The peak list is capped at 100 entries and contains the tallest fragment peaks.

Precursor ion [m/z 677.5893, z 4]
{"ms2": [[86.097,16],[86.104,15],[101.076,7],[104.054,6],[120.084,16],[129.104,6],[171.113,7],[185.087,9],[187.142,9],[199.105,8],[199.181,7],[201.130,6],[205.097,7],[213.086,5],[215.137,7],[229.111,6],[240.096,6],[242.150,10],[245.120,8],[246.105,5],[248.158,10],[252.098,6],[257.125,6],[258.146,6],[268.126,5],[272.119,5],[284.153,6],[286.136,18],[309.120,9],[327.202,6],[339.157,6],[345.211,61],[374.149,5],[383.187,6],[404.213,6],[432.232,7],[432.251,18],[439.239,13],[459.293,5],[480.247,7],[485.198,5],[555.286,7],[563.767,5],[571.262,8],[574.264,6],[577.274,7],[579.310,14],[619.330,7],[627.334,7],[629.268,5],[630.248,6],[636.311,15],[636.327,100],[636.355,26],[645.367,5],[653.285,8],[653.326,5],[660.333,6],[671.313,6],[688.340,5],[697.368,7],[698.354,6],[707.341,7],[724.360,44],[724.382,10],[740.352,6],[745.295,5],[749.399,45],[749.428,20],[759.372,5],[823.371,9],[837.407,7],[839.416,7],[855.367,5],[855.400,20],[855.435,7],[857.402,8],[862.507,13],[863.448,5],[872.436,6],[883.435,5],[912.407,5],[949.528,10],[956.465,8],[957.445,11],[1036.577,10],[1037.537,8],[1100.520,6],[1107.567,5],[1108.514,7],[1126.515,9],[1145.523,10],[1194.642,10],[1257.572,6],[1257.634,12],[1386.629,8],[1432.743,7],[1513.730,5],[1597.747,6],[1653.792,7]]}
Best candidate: SPTPPPFMTSTLQQSASSLLGFSPTK
How sure: near certain, 99%
Modifications: none
Elemental formula: C121H191N29O39S
Mass error: -10.8 ppm
Matched intensity: 51%
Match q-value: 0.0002
Protein: DNA topoisomerase 1 (topA, P55991)
Position in protein: 248-273
Protein's organism: Helicobacter pylori
Fragment annotation: [(86.097, "Imm-L/I"), (104.054, "Imm-M"), (171.113, "internal LG"), (187.142, "internal TL-CO"), (199.105, "internal PT"), (205.097, "internal GF"), (215.137, "internal TL"), (242.150, "internal LQ"), (246.105, "internal SAS"), (248.158, "y2"), (257.125, "internal QQ"), (258.146, "a3"), (268.126, "b3-H2O"), (286.136, "b3"), (327.202, "y3-H2O"), (345.211, "y3"), (383.187, "b4"), (432.251, "y4"), (480.247, "b5"), (574.264, "internal PPFMT"), (579.310, "y5"), (636.327, "y6"), (653.326, "y13-NH3^2"), (724.360, "b7"), (749.428, "y7"), (837.407, "b8-H2O"), (855.400, "b8"), (862.507, "y8"), (949.528, "y9"), (956.465, "b9"), (1036.577, "y10"), (1126.515, "b11-H2O"), (1194.642, "y12"), (1257.634, "b12"), (1432.743, "y14-H2O"), (1513.730, "b14"), (1653.792, "b16-H2O")]

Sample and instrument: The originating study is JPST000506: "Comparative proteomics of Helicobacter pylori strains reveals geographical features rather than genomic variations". Sample conditions: organism: Helicobacter pylori. The sample was digested using trypsin.